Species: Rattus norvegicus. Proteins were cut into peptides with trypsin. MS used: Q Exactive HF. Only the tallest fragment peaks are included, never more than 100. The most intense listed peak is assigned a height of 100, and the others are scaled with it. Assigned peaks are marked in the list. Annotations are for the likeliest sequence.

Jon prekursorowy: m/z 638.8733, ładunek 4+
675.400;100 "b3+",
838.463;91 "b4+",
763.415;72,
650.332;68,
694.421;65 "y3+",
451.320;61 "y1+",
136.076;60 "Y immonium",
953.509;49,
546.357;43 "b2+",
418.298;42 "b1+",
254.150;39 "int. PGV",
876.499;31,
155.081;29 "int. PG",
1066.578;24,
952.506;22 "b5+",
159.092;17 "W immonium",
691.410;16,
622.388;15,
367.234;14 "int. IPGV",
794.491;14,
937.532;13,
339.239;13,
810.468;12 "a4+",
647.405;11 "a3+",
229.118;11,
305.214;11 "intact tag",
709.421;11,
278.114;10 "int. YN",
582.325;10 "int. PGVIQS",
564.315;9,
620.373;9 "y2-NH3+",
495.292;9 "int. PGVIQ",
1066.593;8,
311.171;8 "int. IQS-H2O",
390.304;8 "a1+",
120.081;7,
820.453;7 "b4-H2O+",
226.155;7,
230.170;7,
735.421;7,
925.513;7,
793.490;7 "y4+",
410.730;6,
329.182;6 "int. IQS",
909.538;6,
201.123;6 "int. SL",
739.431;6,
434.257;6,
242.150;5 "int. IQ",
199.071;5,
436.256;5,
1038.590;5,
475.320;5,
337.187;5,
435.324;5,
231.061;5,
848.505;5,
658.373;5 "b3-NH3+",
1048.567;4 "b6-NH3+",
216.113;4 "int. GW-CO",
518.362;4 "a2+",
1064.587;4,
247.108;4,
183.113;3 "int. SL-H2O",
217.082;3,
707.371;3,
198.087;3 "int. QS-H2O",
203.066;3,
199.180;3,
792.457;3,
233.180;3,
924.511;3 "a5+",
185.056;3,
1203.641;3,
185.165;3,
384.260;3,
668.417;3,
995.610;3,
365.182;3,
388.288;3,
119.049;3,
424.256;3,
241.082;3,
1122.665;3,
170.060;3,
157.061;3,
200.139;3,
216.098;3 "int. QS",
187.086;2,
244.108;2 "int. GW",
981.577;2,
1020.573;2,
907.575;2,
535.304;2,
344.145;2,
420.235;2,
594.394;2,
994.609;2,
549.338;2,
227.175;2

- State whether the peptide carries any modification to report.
  Yes, the peptide is modified: a TMTpro tag on the N-terminus and a TMTpro tag on K17.

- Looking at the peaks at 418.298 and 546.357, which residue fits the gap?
  It works out to 128.059, which fits glutamine (Q) (residue mass 128.059).

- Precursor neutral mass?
  A neutral mass of 2551.464 Da follows from (m/z − 1.00728) × 4.

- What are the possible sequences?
  1) (tmtpro)-LQEYNIPGVIQSLVGWK(tmtpro) | 99%

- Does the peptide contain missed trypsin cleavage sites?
  No missed cleavages.

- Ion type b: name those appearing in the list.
  b1, b2, b3, b4 and b5.

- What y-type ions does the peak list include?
  y1, y3 and y4.